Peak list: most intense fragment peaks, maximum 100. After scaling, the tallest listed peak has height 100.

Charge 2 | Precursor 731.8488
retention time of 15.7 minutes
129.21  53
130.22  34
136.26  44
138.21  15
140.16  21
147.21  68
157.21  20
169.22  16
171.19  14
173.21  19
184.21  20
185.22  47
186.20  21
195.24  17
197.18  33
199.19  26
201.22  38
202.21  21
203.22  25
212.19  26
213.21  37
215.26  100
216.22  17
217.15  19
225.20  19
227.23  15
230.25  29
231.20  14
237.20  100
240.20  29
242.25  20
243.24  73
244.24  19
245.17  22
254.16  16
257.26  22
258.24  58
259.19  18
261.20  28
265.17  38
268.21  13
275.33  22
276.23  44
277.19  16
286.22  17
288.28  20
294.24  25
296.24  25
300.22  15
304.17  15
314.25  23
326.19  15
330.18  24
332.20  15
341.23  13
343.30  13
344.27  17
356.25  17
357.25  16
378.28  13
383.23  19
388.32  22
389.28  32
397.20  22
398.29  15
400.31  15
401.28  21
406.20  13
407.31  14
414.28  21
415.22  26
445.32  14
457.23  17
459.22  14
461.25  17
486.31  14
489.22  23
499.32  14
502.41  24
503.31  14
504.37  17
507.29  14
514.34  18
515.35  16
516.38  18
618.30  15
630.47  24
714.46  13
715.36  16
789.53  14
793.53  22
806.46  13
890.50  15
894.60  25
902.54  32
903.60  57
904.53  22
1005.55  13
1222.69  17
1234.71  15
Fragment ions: 147.21 is y1; 276.23 is y2; 389.28 is y3; 502.41 is y4; 902.54 is y8; 516.38 is y9^2; 230.25 is b2; 129.21 is y1-H2O; 258.24 is y2-H2O; 212.19 is b2-H2O; 213.21 is b2-NH3; 300.22 is b3-NH3; 414.28 is b4-H2O; 415.22 is b4-NH3
Interpretation: QTSDEPSSELLEK
Probability: 99%
Precursor mass error: -0.3 ppm | Bond coverage: 7 of 12 | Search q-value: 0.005 | Protein: La protein homolog (411833, A0A7M7R780) | Location: 36-48 | Neutral mass: 1461.683 Da | Stretches of unproven order: Q1-T2, S3-D4, P6-E9

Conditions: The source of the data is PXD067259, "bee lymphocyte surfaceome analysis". The biological material was derived from Apis mellifera. Conditions of this sample: material: hemocytes; extract: cell-surface tryptic shaving peptides. The peptides come from proteins digested with trypsin. Measured on Orbitrap Exploris 240 (HCD). Fragment m/z values are accurate only to about 0.5.